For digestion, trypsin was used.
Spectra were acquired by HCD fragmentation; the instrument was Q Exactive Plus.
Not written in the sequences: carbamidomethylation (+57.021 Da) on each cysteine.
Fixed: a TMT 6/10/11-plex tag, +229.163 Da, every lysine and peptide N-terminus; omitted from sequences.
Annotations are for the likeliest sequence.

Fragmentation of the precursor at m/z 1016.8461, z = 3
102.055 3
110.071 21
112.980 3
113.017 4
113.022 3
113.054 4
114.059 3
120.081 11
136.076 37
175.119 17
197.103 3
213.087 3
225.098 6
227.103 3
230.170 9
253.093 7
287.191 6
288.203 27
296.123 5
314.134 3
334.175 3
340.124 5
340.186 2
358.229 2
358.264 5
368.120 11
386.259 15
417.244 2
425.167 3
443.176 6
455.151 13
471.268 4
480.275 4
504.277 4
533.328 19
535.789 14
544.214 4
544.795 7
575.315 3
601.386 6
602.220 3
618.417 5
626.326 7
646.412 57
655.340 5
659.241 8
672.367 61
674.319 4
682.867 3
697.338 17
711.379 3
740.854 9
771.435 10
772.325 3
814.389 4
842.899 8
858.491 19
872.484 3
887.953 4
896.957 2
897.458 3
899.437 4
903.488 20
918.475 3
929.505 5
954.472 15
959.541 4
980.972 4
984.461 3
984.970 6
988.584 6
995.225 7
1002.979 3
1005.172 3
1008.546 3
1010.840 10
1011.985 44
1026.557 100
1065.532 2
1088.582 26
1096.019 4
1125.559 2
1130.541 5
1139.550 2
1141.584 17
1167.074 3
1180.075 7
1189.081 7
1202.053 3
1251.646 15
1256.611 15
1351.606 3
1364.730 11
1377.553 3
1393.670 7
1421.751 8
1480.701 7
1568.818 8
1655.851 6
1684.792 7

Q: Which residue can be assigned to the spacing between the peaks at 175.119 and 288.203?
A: That is a gap of 113.084, so it matches leucine or isoleucine (L/I) (residue mass 113.084).

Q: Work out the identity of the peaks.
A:
imm. E	102.055
imm. H	110.071
imm. F	120.081
imm. Y	136.076
y1	175.119
int SH-CO	197.103
int PD	213.087
int SH	225.098
cleaved tag	230.170
int HD	253.093
b1	287.191
y2	288.203
int PDT-H2O	296.123
int PDT	314.134
int YLG	334.175
int SHD	340.124
a2	358.264
int HDD	368.120
b2	386.259
y3	417.244
int PDTE	443.176
int SHDD	455.151
y4	504.277
b3	533.328
y5	575.315
a4	618.417
b4	646.412
y6-NH3	655.340
y6	672.367
y13^2	697.338
y14^2	740.854
y7	771.435
y15^2	814.389
y16^2	842.899
b6	858.491
y8	872.484
b14-H2O^2	887.953
b14^2	896.957
b14^2 isotope	897.458
y17^2	899.437
y9	929.505
b15^2	954.472
b7	959.541
y18^2	980.972
b16-H2O^2	1002.979
y10-H2O	1008.546
precursor-H2O^3	1010.840
b16^2	1011.985
y10	1026.557
b8	1088.582
y20^2	1096.019
b19-H2O^2	1130.541
b19^2	1139.550
y11	1141.584
b20-H2O^2	1180.075
b20^2	1189.081
y22^2	1202.053
b9	1251.646
y12	1256.611
b10	1364.730
y13	1393.670
b11	1421.751
y14	1480.701
b12	1568.818
b13	1655.851
y16	1684.792

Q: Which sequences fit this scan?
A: GVFLPDTEYLGFSHDDPGTVPASELR - 99%

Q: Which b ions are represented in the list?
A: b1, b2, b3, b4, b6, b7, b8, b9, b10, b11, b12, b13, b14, b15, b16, b19 and b20.

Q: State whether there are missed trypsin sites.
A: None.

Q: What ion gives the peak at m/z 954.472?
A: m/z 954.472 is b15^2: the first 15 residues (GVFLPDTEYLGFSHD), charge 2+.